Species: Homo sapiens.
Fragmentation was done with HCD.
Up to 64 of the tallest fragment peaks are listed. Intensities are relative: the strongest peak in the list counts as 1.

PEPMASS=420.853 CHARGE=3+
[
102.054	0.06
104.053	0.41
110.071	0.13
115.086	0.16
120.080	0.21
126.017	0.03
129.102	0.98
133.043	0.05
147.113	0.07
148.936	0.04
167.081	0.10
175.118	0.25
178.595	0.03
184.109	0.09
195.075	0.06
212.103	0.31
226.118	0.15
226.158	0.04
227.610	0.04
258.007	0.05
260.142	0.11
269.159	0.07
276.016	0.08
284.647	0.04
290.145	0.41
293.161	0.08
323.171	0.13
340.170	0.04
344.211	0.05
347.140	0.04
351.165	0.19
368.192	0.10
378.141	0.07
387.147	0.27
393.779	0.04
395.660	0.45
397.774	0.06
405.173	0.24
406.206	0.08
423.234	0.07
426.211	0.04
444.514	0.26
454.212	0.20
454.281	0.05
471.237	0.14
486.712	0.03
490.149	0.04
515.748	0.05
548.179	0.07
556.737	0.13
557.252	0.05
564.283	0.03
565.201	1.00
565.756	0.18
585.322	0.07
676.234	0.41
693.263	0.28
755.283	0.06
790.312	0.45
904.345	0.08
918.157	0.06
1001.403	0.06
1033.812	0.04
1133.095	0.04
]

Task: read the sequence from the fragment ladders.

The precursor at m/z 420.853, charge 3+, has a neutral mass of 1259.537 Da.

The y ladder begins at 19.018 (water plus a proton) and is read from the C-terminus:
y1 175.118: +156.100 = R
y2 290.145: +115.027 = D
y3 405.173: +115.028 = D
y4 565.201: +160.028 = C(+57.02)
y5 693.263: +128.062 = Q
y6 790.312: +97.049 = P
y7 904.345: +114.033 = N
y8 1001.403: +97.058 = P
Interval from the last y ion to the full peptide (MH+): 259.14 = perhaps K + M (order unknown)

b ladder (N-terminus first), start = proton (1.007):
b2 260.142: +259.135 = perhaps K + M (order unknown)
b4 471.237: +211.095 = perhaps N + P (order unknown)

What the steps support is {259.135}PNPQC[Carbamidomethyl]DDR; they leave the rest open.

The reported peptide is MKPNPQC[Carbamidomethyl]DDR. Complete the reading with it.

The gap of 259.135 is MK, calculated 259.135.
Total: 1259.539 Da calculated, 1259.537 Da from the precursor.

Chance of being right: 99%
Fragment matches: 104.053 is imm(M); 133.043 is imm(C(cam)); 175.118 is y1; 184.109 is PN-CO internal; 212.103 is PN internal; 226.118 is PQ internal; 227.610 is b4-NH3^2; 260.142 is b2; 284.647 is b5^2; 290.145 is y2; 340.170 is b3-NH3; 387.147 is y6-NH3^2; 395.660 is y6^2; 405.173 is y3; 454.212 is b4-NH3; 471.237 is b4; 548.179 is y4-NH3; 556.737 is y9-NH3^2; 565.201 is y4; 676.234 is y5-NH3; 693.263 is y5; 790.312 is y6; 904.345 is y7; 1001.403 is y8